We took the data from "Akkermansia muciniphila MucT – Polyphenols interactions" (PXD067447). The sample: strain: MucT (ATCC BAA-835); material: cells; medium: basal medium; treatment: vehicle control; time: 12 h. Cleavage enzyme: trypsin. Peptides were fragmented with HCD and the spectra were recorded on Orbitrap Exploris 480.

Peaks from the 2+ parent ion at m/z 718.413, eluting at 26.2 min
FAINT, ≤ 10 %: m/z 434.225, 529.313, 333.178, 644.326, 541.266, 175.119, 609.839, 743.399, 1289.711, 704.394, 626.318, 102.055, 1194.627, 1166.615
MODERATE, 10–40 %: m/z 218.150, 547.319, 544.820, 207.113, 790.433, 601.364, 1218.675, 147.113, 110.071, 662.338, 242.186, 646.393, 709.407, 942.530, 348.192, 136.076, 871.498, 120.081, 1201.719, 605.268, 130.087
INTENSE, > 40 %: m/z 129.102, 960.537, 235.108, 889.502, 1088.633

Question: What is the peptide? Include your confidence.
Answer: {"SFIKAVKDLTDAK": "99%"}

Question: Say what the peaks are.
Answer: 129.102 y1-H2O; 960.537 y9; 235.108 b2; 1088.633 y10; 218.150 y2; 547.319 b5; 544.820 y10++; 207.113 a2; 790.433 y7; 601.364 y11++; 1218.675 b11; 147.113 y1; 662.338 y6; 242.186 int IK; 646.393 b6; 709.407 precursor-H2O++; 942.530 y9-H2O; 348.192 b3; 871.498 b8-H2O; 120.081 immonium F; 1201.719 y11; 130.087 y1-NH3; 434.225 y4; 529.313 b5-H2O; 333.178 y3; 644.326 y6-H2O; 609.839 b11++; 1289.711 b12

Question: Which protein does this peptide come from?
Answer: Large ribosomal subunit protein uL4 (rplD, B2UMT9), residues 133 to 145.

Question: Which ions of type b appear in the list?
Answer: b2, b3, b5, b6, b11 and b12.